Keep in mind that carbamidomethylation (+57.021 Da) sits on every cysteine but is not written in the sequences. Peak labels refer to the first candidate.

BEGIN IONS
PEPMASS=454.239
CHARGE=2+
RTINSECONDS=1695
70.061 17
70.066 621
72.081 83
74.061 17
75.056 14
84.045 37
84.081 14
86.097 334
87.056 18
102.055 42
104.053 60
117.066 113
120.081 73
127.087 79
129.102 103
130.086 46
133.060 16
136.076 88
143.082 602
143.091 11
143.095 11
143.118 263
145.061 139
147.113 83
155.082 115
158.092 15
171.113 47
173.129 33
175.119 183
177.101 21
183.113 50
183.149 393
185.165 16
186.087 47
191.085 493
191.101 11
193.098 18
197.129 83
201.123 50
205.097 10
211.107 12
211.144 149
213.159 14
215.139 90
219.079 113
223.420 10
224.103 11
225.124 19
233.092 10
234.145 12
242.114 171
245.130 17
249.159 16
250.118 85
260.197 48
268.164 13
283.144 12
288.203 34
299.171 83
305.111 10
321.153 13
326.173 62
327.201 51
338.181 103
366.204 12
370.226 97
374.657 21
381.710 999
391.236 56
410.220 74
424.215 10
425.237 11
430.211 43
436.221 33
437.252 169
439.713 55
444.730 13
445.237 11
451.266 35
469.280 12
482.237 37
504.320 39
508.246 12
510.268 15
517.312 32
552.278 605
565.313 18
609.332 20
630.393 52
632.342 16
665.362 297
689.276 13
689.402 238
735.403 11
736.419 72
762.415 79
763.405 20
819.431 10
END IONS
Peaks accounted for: y1 (147.113) | y2 (260.197) | y3 (391.236) | y4 (504.320) | y6 (689.402) | b2 (219.079) | y1-H2O (129.102) | y1-NH3 (130.086) | a2 (191.085) | parent-H2O++ (445.237) | imm. Q-NH3 (84.045) | imm. K-NH3 (84.081) | imm. L/I (86.097) | imm. M (104.053)
ID: SMGQIMLK
Confidence in the match: strong, 95%
Mods: none; Formula: C38H70N10O11S2; Share of listed intensity explained: 19%; Bond coverage: 5 of 7; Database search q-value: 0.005; Stretches of unproven order: S1-M2, G3-Q4

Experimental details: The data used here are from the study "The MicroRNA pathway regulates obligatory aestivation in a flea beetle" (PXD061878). The sample was prepared from Psylliodes chrysocephalus. Sample details: material: whole body, adult females (pool of 4). Cleaved with trypsin. Instrument used: Q Exactive. Fragmentation used: HCD.